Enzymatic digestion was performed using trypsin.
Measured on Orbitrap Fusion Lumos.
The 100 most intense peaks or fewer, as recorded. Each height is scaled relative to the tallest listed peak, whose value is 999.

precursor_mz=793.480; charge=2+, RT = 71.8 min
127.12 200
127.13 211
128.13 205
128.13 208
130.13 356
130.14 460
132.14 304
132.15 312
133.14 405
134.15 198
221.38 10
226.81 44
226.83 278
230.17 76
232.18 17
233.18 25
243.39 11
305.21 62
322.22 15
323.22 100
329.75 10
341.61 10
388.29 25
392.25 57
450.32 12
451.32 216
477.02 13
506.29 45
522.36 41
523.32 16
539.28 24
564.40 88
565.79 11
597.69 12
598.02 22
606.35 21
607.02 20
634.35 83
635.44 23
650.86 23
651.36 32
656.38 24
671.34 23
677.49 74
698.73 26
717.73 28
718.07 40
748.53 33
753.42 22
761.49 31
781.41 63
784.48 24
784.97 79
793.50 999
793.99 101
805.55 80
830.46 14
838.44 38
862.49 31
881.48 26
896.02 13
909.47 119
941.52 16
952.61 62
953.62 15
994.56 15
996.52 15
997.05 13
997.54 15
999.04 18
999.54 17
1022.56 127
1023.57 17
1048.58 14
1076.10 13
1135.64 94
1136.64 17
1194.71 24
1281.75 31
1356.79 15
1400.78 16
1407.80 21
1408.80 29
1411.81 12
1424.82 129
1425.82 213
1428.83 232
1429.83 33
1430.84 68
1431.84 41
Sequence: [TMTpro]-SNQFGALLK[TMTpro] (prob. 99%)
Mods: a TMTpro tag on the N-terminus and a TMTpro tag on K9
Elemental formula: C60[13C]14H122N14[15N]4O19
Calculated mass: 1584.9485 Da
Bond coverage: 8 of 8
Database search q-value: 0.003
Taxon: Bdellovibrio bacteriovorus
Neutral mass: 1584.945 Da
Termini: one end was not made by the enzyme
Labelled peaks: 130.14 (tag reporter); 133.14 (tag reporter); 130.13 (tag reporter); 132.15 (tag reporter); 132.14 (tag reporter); 451.32 (y1); 127.13 (tag reporter); 128.13 (tag reporter); 128.13 (tag reporter); 127.12 (tag reporter); 134.15 (tag reporter); 1022.56 (b7); 909.47 (b6); 1135.64 (b8); 564.40 (y2); 634.35 (b3); 805.55 (y5); 784.97 (p-NH3^2); 677.49 (y3); 781.41 (b4); 952.61 (y6); 305.21 (whole tag); 392.25 (b1); 506.29 (b2); 838.44 (b5); 748.53 (y4); 881.48 (a6); 784.48 (p-H2O^2); 1194.71 (y8); 753.42 (a4); 606.35 (a3); 1136.64 (b8 13C); 994.56 (a7); 953.62 (y6 13C)